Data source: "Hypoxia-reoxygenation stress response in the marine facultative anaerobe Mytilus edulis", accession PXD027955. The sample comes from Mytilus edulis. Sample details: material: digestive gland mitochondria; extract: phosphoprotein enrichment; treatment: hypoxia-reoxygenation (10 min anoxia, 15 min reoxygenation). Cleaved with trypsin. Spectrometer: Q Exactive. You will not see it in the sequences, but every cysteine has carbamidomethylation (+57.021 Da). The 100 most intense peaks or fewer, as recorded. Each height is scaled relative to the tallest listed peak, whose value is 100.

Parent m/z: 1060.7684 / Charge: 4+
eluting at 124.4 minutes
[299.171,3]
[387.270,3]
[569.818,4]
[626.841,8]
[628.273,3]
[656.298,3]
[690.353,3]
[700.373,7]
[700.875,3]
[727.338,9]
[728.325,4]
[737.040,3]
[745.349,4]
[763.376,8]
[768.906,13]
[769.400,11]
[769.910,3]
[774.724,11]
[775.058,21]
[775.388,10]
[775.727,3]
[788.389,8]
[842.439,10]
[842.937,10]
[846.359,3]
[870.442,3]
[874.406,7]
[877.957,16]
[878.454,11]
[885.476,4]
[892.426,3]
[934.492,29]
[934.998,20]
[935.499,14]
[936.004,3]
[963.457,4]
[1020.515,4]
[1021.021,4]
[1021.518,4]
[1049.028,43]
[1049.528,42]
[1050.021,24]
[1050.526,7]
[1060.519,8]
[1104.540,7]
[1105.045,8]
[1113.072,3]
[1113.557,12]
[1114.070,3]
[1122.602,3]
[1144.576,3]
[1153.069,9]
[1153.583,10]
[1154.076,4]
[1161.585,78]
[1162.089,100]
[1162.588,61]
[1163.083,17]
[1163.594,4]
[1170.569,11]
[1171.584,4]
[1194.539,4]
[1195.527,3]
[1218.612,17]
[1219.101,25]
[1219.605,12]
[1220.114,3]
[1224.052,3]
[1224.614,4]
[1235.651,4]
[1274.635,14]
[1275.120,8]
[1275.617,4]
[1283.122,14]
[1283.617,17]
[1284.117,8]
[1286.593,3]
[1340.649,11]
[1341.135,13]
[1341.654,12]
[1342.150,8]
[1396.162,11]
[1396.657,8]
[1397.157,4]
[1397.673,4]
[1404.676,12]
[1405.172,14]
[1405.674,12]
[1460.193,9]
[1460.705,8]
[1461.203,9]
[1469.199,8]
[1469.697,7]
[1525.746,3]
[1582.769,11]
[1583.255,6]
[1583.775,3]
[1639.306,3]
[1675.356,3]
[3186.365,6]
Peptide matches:
1. VTWGTEAFAINLQQDEDPQGGDIAFHFNPRPSQGEVIR - confident, 99%
Elemental formula: C188H279N53O60; Theoretical neutral mass: 4239.0410 Da; Cleavages seen: 19 of 37; Source protein: Galectin domain-containing protein (MEDL_66897, A0A8S3VNS3); Taxon: Mytilus edulis; Precursor neutral mass: 4239.044 Da; Residues whose order the peaks leave open: V1-A7, Q13-D17, G21-D22, P29-R30, P31-E35, V36-R38
What each peak is: 387.270 -> y3, 885.476 -> y8, 569.818 -> y10^2, 626.841 -> y11^2, 700.373 -> y12^2, 768.906 -> y13^2, 842.439 -> y14^2, 877.957 -> y15^2, 934.492 -> y16^2, 1020.515 -> y18^2, 1049.028 -> y19^2, 1113.072 -> y20^2, 1161.585 -> y21^2, 774.724 -> y21^3, 1469.199 -> y26^2, 1525.746 -> y27^2, 1582.769 -> y28^2, 1639.306 -> y29^2, 745.349 -> b7, 892.426 -> b8, 963.457 -> b9, 1235.651 -> y11-17, 1104.540 -> y20-17^2, 1153.069 -> y21-17^2, 1274.635 -> y23-18^2, 1275.120 -> y23-17^2, 1396.162 -> y25-18^2, 1460.193 -> y26-18^2, 656.298 -> b6-18, 727.338 -> b7-18, 874.406 -> b8-18, 299.171 -> int AIN, 700.875 -> y12^2 13C, 775.058 -> y21^3 13C, 775.388 -> y21^3 13C2, 775.727 -> y21^3 13C3, 842.937 -> y14^2 13C, 878.454 -> y15^2 13C, 934.998 -> y16^2 13C, 935.499 -> y16^2 13C2, 936.004 -> y16^2 13C3, 1021.021 -> y18^2 13C, 1021.518 -> y18^2 13C2, 1049.528 -> y19^2 13C, 1050.021 -> y19^2 13C2, 1050.526 -> y19^2 13C3, 1105.045 -> y20-17^2 13C, 1162.089 -> y21^2 13C, 1162.588 -> y21^2 13C2, 1163.083 -> y21^2 13C3, 1275.617 -> y23-17^2 13C, 1396.657 -> y25-18^2 13C, 1397.157 -> y25-18^2 13C2, 1460.705 -> y26-18^2 13C, 1461.203 -> y26-18^2 13C2, 1469.697 -> y26^2 13C